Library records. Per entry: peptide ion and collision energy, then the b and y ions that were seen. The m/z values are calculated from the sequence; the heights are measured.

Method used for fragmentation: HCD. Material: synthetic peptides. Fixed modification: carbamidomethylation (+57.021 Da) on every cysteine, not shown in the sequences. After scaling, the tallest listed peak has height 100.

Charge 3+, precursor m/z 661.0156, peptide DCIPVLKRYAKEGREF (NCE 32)
166.0863 3 = y1
226.1186 1 = y3^2+
276.0649 29 = b2
389.1489 2 = b3
508.2514 3 = y4
578.2989 1 = y9^2+
637.2940 1 = y5
642.3464 2 = y10^2+
698.8884 4 = y11^2+
748.4226 4 = y12^2+
765.3890 1 = y6
796.9490 100 = y13^2+
836.4261 1 = y7
853.4910 10 = y14^2+
999.4894 1 = y8

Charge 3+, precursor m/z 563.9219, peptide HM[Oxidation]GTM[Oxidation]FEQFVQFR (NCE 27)
175.1190 9 = y1
222.0890 2 = b4^2+
275.1608 6 = y4^2+
285.1016 5 = b2
295.6067 18 = b5^2+
322.1874 19 = y2
348.6950 7 = y5^2+
369.1409 10 = b6^2+
412.7243 2 = y6^2+
433.6622 22 = b7^2+
443.1707 8 = b4
450.2459 46 = y3
497.6915 6 = b8^2+
549.3143 68 = y4
571.2257 16 = b9^2+
590.2061 85 = b5
696.3828 100 = y5
737.2745 53 = b6
824.4413 90 = y6
866.3171 26 = b7
953.4839 10 = y7
994.3757 21 = b8
1100.5524 7 = y8
1141.4441 3 = b9

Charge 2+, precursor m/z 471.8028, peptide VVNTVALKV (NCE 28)
118.0863 3 = y1
199.1441 41 = b2
246.1812 20 = y2
313.1870 5 = b3
359.2653 8 = y3
372.7343 1 = y7^2+
413.2633 3 = b8^2+
414.2347 4 = b4
422.2686 1 = y8^2+
430.3024 18 = y4
529.3708 12 = y5
584.3402 2 = b6
630.4185 15 = y6
697.4243 1 = b7
744.4614 100 = y7
825.5193 2 = b8
843.5298 20 = y8

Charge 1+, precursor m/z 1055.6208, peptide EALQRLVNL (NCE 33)
201.0870 13 = b2
314.1711 16 = b3
442.2296 15 = b4
598.3307 94 = b5
614.3984 20 = y5
711.4148 15 = b6
810.4832 37 = b7
924.5261 76 = b8
926.5782 100 = y8

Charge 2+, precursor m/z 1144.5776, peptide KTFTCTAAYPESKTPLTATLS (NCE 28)
230.1499 2 = b2
320.1816 1 = y3
377.2183 3 = b3
478.2660 5 = b4
492.2664 3 = y5
638.2966 5 = b5
702.4033 37 = y7
739.3444 7 = b6
793.8796 5 = b14^2+
803.4509 7 = y8
810.3815 17 = b7
842.4060 2 = b15^2+
881.4186 39 = b8
898.9480 11 = b16^2+
949.4719 16 = b17^2+
984.9904 23 = b18^2+
1018.5779 9 = y10
1035.5143 23 = b19^2+
1044.4819 100 = b9
1080.5302 5 = y20^2+
1092.0563 53 = b20^2+
1141.5347 2 = b10
1244.6732 45 = y12
1270.5773 6 = b11
1357.6093 3 = b12
1407.7366 6 = y13
1478.7737 2 = y14
1485.7042 2 = b13

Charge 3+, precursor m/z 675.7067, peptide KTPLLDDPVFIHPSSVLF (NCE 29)
166.0863 100 = y1
230.1499 4 = b2
279.1703 23 = y2
392.2160 1 = b7^2+
440.7424 2 = b8^2+
553.3708 2 = b5
621.8477 1 = y11^2+
668.3978 2 = b6
688.8823 9 = b12^2+
737.4086 1 = b13^2+
780.9247 3 = b14^2+
783.4247 10 = b7
786.4145 2 = y7
824.4407 17 = b15^2+
873.9749 51 = b16^2+
880.4775 3 = b8
899.4985 1 = y8
930.5169 67 = b17^2+
979.5459 2 = b9
1046.5669 3 = y9
1239.6984 3 = b11
1376.7573 3 = b12

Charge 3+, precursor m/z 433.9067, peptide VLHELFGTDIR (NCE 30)
175.1190 15 = y1
213.1598 2 = b2
240.1343 2 = b4^2+
252.6425 3 = y4^2+
288.2030 100 = y2
350.2187 14 = b3
403.2299 25 = y3
479.2613 32 = b4
504.2776 12 = y4
544.2802 8 = y9^2+
561.2991 57 = y5
592.3453 27 = b5
708.3675 11 = y6
739.4138 3 = b6
796.4352 2 = b7
821.4516 3 = y7
950.4942 1 = y8

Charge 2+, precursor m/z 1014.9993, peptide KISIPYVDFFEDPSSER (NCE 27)
175.1190 7 = y1
242.1863 7 = b2
329.2183 6 = b3
442.3024 61 = b4
539.3552 2 = b5
575.2784 100 = y5
690.3053 7 = y6
702.4185 3 = b6
794.3517 28 = y13^2+
801.4869 9 = b7
819.3479 5 = y7
850.8937 6 = y14^2+
894.4098 2 = y15^2+
916.5139 9 = b8
966.4163 7 = y8
1063.5823 2 = b9
1113.4847 18 = y9
1228.5117 14 = y10
1327.5801 5 = y11
1454.7202 10 = b12
1490.6434 1 = y12
1587.6962 16 = y13